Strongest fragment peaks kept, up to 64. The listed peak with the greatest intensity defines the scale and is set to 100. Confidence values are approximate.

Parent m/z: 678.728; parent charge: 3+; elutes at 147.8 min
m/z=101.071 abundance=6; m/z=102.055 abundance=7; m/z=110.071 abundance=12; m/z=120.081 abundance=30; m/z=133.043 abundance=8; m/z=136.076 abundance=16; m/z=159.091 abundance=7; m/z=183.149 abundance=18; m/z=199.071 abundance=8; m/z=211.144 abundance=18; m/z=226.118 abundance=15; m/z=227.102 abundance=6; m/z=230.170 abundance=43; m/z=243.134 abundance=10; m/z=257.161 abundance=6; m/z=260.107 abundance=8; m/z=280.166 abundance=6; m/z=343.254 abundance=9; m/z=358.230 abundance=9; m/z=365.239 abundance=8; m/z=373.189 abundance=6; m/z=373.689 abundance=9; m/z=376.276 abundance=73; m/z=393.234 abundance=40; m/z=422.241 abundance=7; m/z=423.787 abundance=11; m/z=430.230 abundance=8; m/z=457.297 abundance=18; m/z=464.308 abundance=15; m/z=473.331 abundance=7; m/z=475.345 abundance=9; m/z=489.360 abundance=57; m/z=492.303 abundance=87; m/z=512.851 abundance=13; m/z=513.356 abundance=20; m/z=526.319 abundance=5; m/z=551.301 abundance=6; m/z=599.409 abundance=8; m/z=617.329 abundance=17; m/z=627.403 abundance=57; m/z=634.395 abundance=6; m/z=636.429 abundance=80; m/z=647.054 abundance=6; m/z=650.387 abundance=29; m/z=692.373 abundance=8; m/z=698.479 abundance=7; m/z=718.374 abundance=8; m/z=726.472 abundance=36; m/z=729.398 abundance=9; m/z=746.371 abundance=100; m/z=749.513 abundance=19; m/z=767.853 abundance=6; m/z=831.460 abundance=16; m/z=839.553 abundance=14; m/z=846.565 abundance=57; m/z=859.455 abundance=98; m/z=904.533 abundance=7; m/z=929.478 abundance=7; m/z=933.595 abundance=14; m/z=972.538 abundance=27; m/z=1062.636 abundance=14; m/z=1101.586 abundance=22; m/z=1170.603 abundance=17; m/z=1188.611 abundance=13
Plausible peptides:
  [TMT6plex]-QVC[Carbamidomethyl]EIIESPLFLK[TMT6plex]	confident
Modified residues: a TMT 6/10/11-plex tag on the N-terminus, carbamidomethylation on C3 and a TMT 6/10/11-plex tag on K13 | Molecular formula: C88[13C]8H158N18[15N]2O25S | Theoretical neutral mass: 2033.1637 Da | Intensity explained: 61% | Backbone bonds with an ion: 12 of 12 | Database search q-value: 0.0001 | Species: Felis catus
Fragment ions:
m/z=101.071 abundance=6 label=imm Q; m/z=102.055 abundance=7 label=imm E; m/z=110.071 abundance=12 label=none; m/z=120.081 abundance=30 label=imm F; m/z=133.043 abundance=8 label=imm C(cam); m/z=136.076 abundance=16 label=none; m/z=159.091 abundance=7 label=none; m/z=183.149 abundance=18 label=PL-CO internal; m/z=199.071 abundance=8 label=none; m/z=211.144 abundance=18 label=PL internal; m/z=226.118 abundance=15 label=none; m/z=227.102 abundance=6 label=none; m/z=230.170 abundance=43 label=cleaved tag; m/z=243.134 abundance=10 label=EI internal; m/z=257.161 abundance=6 label=none; m/z=260.107 abundance=8 label=VC[Carbamidomethyl] internal; m/z=280.166 abundance=6 label=none; m/z=343.254 abundance=9 label=none; m/z=358.230 abundance=9 label=b1+; m/z=365.239 abundance=8 label=none; m/z=373.189 abundance=6 label=none; m/z=373.689 abundance=9 label=none; m/z=376.276 abundance=73 label=y1+; m/z=393.234 abundance=40 label=none; m/z=422.241 abundance=7 label=none; m/z=423.787 abundance=11 label=y5++; m/z=430.230 abundance=8 label=none; m/z=457.297 abundance=18 label=b2+; m/z=464.308 abundance=15 label=none; m/z=473.331 abundance=7 label=none; m/z=475.345 abundance=9 label=none; m/z=489.360 abundance=57 label=y2+; m/z=492.303 abundance=87 label=none; m/z=512.851 abundance=13 label=none; m/z=513.356 abundance=20 label=none; m/z=526.319 abundance=5 label=none; m/z=551.301 abundance=6 label=none; m/z=599.409 abundance=8 label=none; m/z=617.329 abundance=17 label=b3+; m/z=627.403 abundance=57 label=none; m/z=634.395 abundance=6 label=none; m/z=636.429 abundance=80 label=y3+; m/z=647.054 abundance=6 label=none; m/z=650.387 abundance=29 label=none; m/z=692.373 abundance=8 label=none; m/z=698.479 abundance=7 label=none; m/z=718.374 abundance=8 label=a4+; m/z=726.472 abundance=36 label=none; m/z=729.398 abundance=9 label=none; m/z=746.371 abundance=100 label=b4+; m/z=749.513 abundance=19 label=y4+; m/z=767.853 abundance=6 label=none; m/z=831.460 abundance=16 label=a5+; m/z=839.553 abundance=14 label=none; m/z=846.565 abundance=57 label=y5+; m/z=859.455 abundance=98 label=b5+; m/z=904.533 abundance=7 label=none; m/z=929.478 abundance=7 label=none; m/z=933.595 abundance=14 label=y6+; m/z=972.538 abundance=27 label=b6+; m/z=1062.636 abundance=14 label=y7+; m/z=1101.586 abundance=22 label=b7+; m/z=1170.603 abundance=17 label=b8-H2O+; m/z=1188.611 abundance=13 label=b8+

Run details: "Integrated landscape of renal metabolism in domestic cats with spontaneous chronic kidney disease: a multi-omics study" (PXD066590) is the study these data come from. Sample from Felis catus. Experimental condition: material: kidney medulla. Proteins were subjected to digestion with trypsin. Spectra were acquired on Orbitrap Fusion Lumos.